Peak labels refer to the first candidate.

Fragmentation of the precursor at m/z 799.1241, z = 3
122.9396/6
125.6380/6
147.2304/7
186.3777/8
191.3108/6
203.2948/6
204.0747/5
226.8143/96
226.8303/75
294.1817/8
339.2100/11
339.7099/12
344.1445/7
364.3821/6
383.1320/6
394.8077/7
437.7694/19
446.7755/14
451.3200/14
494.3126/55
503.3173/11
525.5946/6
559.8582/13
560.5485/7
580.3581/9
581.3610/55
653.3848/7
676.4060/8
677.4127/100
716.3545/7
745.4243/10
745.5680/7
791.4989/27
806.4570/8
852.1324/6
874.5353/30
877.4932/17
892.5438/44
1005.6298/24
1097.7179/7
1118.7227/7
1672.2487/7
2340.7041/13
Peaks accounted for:
- 677.4127: y3
- 581.3610: b2
- 892.5438: b5
- 874.5353: b5-18
- 791.4989: b4
- 1005.6298: b6
- 877.4932: y5
- 451.3200: y1
- 339.2100: y3^2
- 580.3581: y2
- 806.4570: y4
- 344.1445: LDD internal
- 653.3848: PLTILD internal
- 1118.7227: b7
Possible identities:
* [+304.2071]-YIPLTILDDAVAEPEK[+304.2071] 0.99
Molecular formula: C98[13C]14H181N19[15N]4O33 | Precursor error: -1.6 ppm | Matched intensity: 45% | Cleavages seen: 10 of 15 | Organism: Bdellovibrio bacteriovorus | Stretches of unproven order: Y1-I2, P3-L4, D8-V11

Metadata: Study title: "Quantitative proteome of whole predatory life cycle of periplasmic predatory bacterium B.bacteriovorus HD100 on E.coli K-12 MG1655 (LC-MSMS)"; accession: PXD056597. Derived from Bdellovibrio bacteriovorus HD100. Conditions of this sample: strain: HD100 and K-12 MG1655; material: cell pellet; genotype: wild type; medium: Ca/HEPES buffer. Protease: trypsin. Measurements were performed with Orbitrap Fusion Lumos as the instrument.